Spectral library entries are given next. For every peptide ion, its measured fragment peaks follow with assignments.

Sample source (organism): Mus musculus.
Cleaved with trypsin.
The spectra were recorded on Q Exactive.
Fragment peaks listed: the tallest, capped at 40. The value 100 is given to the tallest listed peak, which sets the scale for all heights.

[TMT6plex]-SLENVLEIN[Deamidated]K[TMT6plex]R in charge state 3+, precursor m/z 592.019
110.071: 6.2
120.081: 9.0
133.086: 11.3
136.076: 37.0
167.056: 5.8
175.120: 13.2 = y1
215.140: 19.5
221.084: 6.3
230.170: 32.8 = whole tag
239.096: 18.4
248.182: 6.2
266.692: 100.0 = y2++
283.146: 9.8
285.010: 23.3
299.062: 14.0
317.203: 5.6 = b1
324.206: 18.2 = y3++
343.256: 5.6
355.071: 68.0
376.279: 27.2
380.748: 18.9 = y4++
463.312: 6.5
492.288: 6.3
515.323: 6.0
523.351: 7.4
532.381: 7.8 = y2
558.864: 24.4
562.343: 6.9
602.374: 6.4
638.371: 9.1
673.371: 14.1 = b4
691.402: 8.8
772.445: 14.0 = b5
805.446: 11.5
808.469: 6.7
808.968: 17.3
885.525: 7.3 = b6
968.503: 6.7
1014.572: 8.2 = b7
1242.677: 15.4 = b9
Confidence in the match: very high, 99%

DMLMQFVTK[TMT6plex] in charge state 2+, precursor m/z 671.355
101.071: 15.6 = imm(Q)
115.086: 11.9
120.081: 15.4 = imm(F)
133.086: 29.9
136.076: 17.4
143.118: 11.0
175.118: 14.1
219.079: 42.3 = a2
230.170: 38.9 = whole tag
243.145: 11.8
247.074: 97.5 = b2
248.181: 11.4
260.106: 19.4 = MQ internal
351.203: 24.8
354.177: 36.9
360.159: 47.4 = b3
373.190: 12.8 = LMQ internal
376.274: 63.0 = y1
379.199: 13.3
400.219: 13.0
408.731: 12.5
425.213: 12.9
442.323: 12.1
447.312: 19.8
464.249: 27.9
475.254: 19.5
477.324: 100.0 = y2
491.195: 11.2 = b4
498.340: 13.5
499.768: 42.5
560.397: 13.0
574.322: 96.6
576.393: 63.4 = y3
723.461: 74.9 = y4
724.456: 25.1
775.485: 22.9
799.427: 20.8
834.482: 18.3 = y5-NH3
851.515: 32.3 = y5
982.555: 17.7 = y6
Confidence in the match: very high, 99%

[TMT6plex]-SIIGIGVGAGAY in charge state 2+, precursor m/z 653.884
101.071: 4.3
136.076: 21.2 = imm(Y)
155.082: 4.8
157.098: 5.9 = GV internal
165.055: 7.9
182.082: 41.1 = y1
186.088: 14.2 = GAG internal
200.104: 3.7 = AGA internal
214.119: 14.3 = GVG internal
229.129: 12.0
230.170: 11.0 = whole tag
248.182: 6.1
253.119: 16.1 = y2
257.125: 12.6 = GAGA internal
257.161: 3.6
285.157: 4.0 = GVGA internal
310.141: 4.4 = y3
314.183: 3.9
317.202: 7.1 = b1
357.244: 10.0
385.753: 36.9
421.290: 5.6
430.287: 17.0 = b2
435.287: 35.0
454.797: 3.6
463.734: 3.7
463.797: 37.6
499.317: 3.7
518.822: 6.4
543.372: 15.2 = b3
600.392: 44.8 = b4
645.380: 3.9
685.484: 6.6 = a5
713.476: 46.7 = b5
769.496: 4.4
770.499: 100.0 = b6
869.569: 20.8 = b7
926.587: 20.9 = b8
997.619: 9.4 = b9
1054.645: 7.1 = b10
Confidence in the match: very high, 99%